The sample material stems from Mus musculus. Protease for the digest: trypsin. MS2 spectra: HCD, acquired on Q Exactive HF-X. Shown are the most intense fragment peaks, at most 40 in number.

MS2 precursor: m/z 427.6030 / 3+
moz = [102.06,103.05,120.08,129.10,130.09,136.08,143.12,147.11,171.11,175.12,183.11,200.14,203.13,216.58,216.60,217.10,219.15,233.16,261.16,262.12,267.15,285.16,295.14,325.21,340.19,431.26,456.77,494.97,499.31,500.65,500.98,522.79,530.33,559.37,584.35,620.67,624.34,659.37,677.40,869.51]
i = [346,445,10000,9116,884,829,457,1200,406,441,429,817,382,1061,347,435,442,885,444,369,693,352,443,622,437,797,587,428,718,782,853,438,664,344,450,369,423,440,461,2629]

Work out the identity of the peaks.
- y1-H2O, 129.10
- y8, 869.51
- y1, 147.11
- y1-NH3, 130.09
- y4, 431.26
- y9^2, 499.31
- y5, 530.33
- a2, 143.12
- y11^2, 584.35
- y6, 659.37
- int(PLE), 340.19
- b2, 171.11
- int(VNA), 285.16
- immonium E, 102.06

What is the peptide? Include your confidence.
LGLKPLEVNAVK - near certain

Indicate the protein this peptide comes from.
U4/U6.U5 tri-snRNP-associated protein 1 (Sart1, Q9Z315), residues 130 to 141.

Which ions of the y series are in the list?
y1, y4, y5, y6, y8, y9 and y11.